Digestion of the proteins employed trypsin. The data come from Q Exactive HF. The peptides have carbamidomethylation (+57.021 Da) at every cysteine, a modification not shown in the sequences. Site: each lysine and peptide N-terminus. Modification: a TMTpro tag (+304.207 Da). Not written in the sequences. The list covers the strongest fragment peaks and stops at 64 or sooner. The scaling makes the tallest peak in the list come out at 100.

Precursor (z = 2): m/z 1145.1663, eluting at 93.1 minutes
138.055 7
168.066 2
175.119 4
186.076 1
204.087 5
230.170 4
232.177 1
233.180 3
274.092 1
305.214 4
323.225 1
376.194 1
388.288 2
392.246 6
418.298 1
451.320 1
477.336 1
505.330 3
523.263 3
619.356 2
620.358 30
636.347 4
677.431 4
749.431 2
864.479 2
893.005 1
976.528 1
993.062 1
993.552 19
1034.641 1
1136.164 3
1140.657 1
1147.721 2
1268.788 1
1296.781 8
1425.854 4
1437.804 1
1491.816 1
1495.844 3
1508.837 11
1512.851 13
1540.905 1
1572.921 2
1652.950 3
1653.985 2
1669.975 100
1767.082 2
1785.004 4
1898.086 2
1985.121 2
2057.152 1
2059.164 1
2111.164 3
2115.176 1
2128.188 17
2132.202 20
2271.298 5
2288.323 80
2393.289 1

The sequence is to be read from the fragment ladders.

Precursor: m/z 1145.1663; charge: 2+; neutral mass: 2288.318 Da.

Starting from water plus a proton (19.018), the y series reads from the C-terminus:
y1 175.119: +156.101 = R
y3 376.194: +201.075 = possibly N + S (order not shown)
y4 523.263: +147.069 = F
y5 636.347: +113.084 = L/I
y6 749.431: +113.084 = L/I
y8 993.552: +244.121 = possibly F + P, or L/I + M (order not shown)
y9 1425.854: +432.302 = K(+304.21)
y10 1572.921: +147.067 = F
y11 1669.975: +97.054 = P
y12 1785.004: +115.029 = D
y13 1898.086: +113.082 = L/I
Last y -> MH+ (whole peptide): 391.24 = S with the terminal +304.21

From the N-terminus, the b series, with one proton (1.007) as its origin:
b1 392.246: +391.239 = S with the terminal +304.21
b2 505.330: +113.084 = L/I
b3 620.358: +115.028 = D
b5 864.479: +244.121 = possibly F + P, or L/I + M (order not shown)
b6 1296.781: +432.302 = K(+304.21)
b8 1540.905: +244.124 = possibly F + P, or L/I + M (order not shown)
b9 1653.985: +113.080 = L/I
b10 1767.082: +113.097 = L/I

Combined: SLDPFK<gap 244.124>LLF<gap 201.075>R. These steps give only the mass of each gap. L stands for leucine or isoleucine, which have the same mass.

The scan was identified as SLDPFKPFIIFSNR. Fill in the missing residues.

- PF: calculated 244.121, observed 244.124
- SN: calculated 201.075, observed 201.075
The whole peptide comes to 2288.318 Da, against 2288.318 measured.

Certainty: 0.99
Interpreted peaks: 175.119 (y(1)), 305.214 (whole tag), 376.194 (y(3)), 392.246 (b(1)), 477.336 (a(2)), 505.330 (b(2)), 523.263 (y(4)), 620.358 (b(3)), 636.347 (y(5)), 677.431 (int(PFK)), 749.431 (y(6)), 864.479 (b(5)), 893.005 (y(12) 2+), 976.528 (y(8)-NH3), 993.552 (y(8)), 1034.641 (int(PFKPFI)), 1136.164 (parent-H2O 2+), 1268.788 (a(6)), 1296.781 (b(6)), 1425.854 (y(9)), 1540.905 (b(8)), 1572.921 (y(10)), 1652.950 (y(11)-NH3), 1653.985 (b(9)), 1669.975 (y(11)), 1767.082 (b(10)), 1785.004 (y(12)), 1898.086 (y(13))